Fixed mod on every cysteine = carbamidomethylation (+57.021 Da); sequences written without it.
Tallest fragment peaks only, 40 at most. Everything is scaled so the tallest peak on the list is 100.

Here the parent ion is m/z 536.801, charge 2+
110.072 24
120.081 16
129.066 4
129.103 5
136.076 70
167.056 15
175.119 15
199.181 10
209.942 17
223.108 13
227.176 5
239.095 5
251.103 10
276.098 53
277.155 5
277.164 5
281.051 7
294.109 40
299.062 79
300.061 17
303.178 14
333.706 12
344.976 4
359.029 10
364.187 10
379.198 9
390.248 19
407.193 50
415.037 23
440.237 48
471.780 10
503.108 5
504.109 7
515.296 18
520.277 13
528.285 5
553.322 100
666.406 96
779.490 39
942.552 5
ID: [Carbamyl]-SYLLIHQR (moderate, 70%); or [Carbamyl]-SYLIIHQR (very weak, 30%)
The I/L forms fit the peaks equally well.
Fragment assignments under the best match: 110.072: imm(H); 136.076: imm(Y); 175.119: y1+; 199.181: int LL-CO; 227.176: int LL; 276.098: b2-H2O+; 277.155: int YL; 277.164: y4++; 294.109: b2+; 303.178: y2+; 333.706: y5++; 379.198: a3+; 390.248: y6++; 407.193: b3+; 440.237: y3+; 471.780: y7++; 520.277: b4+; 528.285: precursor-NH3++; 553.322: y4+; 666.406: y5+; 779.490: y6+; 942.552: y7+

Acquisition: Biological source: Homo sapiens. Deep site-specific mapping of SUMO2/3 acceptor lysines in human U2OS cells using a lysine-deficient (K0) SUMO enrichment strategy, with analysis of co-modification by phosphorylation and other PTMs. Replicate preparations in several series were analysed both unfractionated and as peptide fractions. Recorded for this sample: strain: U2OS; material: cells; method: Q Exactive HF; fraction: F5. The protease here was trypsin. The fragmentation method was HCD.